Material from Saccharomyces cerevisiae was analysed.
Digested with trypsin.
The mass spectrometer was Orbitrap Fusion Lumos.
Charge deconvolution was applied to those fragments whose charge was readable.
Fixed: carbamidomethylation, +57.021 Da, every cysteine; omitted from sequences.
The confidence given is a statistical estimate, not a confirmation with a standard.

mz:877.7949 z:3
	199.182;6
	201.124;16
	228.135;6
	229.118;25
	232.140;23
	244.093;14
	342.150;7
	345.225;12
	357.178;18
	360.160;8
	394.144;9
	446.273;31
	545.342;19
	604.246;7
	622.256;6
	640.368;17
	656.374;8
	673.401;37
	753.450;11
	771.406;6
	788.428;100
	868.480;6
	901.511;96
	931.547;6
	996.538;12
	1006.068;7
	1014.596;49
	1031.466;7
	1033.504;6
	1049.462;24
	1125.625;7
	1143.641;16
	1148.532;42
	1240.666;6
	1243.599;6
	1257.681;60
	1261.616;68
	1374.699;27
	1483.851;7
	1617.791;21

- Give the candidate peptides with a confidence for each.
  - EVMFDPSKDVLINELLDQVTLGR, almost certain

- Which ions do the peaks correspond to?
  788.43: y7+ | 901.51: y8+ | 1261.62: b11+ | 1257.68: y11+ | 1014.60: y9+ | 1148.53: b10+ | 673.40: y6+ | 446.27: y4+ | 1374.70: b12+ | 229.12: b2+ | 1049.46: b9+ | 232.14: y2+ | 1617.79: b14+ | 545.34: y5+ | 357.18: int. INE | 640.37: int. PSKDVL | 201.12: a2+ | 1143.64: y10+ | 244.09: int. NE | 345.23: y3+ | 394.14: int. MFD | 656.37: y6-NH3+ | 360.16: b3+ | 1483.85: y13+ | 1125.63: y10-H2O+ | 342.15: b3-H2O+ | 604.25: b5-H2O+ | 1243.60: b11-H2O+ | 228.14: int. IN | 1240.67: y11-NH3+ | 622.26: b5+ | 771.41: y7-NH3+

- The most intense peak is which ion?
  Peak m/z 788.428 -> y7+: the last 7 residues (DQVTLGR), charge 1+.

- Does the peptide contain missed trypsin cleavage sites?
  The sequence shows 1: after K8.